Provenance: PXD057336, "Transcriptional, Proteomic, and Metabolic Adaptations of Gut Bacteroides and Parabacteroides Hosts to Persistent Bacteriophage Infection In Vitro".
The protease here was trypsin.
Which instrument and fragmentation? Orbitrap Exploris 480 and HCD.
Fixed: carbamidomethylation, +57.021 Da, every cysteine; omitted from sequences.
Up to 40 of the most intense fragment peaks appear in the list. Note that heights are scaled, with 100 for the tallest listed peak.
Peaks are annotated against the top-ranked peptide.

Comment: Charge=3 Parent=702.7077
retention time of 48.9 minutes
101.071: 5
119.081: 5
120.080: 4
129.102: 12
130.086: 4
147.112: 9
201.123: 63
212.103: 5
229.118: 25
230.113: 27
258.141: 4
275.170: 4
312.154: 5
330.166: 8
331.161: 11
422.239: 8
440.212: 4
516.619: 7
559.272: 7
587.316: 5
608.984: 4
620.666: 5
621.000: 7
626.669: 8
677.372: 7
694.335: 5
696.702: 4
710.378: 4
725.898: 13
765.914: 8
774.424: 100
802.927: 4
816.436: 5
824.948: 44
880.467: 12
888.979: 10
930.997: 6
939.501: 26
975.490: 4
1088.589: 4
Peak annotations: 774.42 y13^2; 201.12 a2; 824.95 y14^2; 230.11 int. TQ; 939.50 y16^2; 229.12 b2; 725.90 y12^2; 129.10 y1-18; 880.47 y15-17^2; 331.16 int. TQT; 888.98 y15^2; 147.11 y1; 422.24 y3; 765.91 y13-17^2; 330.17 b3; 626.67 y16^3; 677.37 y11^2; 559.27 b5; 931.00 y16-17^2; 312.15 b3-18; 816.44 y14-17^2; 101.07 imm. Q; 212.10 int. TQ-18; 696.70 parent-18^3; 120.08 imm. F; 440.21 b4-18; 275.17 y2; 130.09 y1-17; 258.14 y2-17
Interpretation: DITQTPPHQRPVNTVFQK, 0.99
Chemical formula: C93H148N28O28
Theoretical neutral mass: 2105.1018 Da
Explained intensity: 89%
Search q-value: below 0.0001
Source protein: Spermidine/putrescine import ATP-binding protein PotA (potA, A0A412Y2C7)
Position in protein: 70-87
Measured neutral mass: 2105.101 Da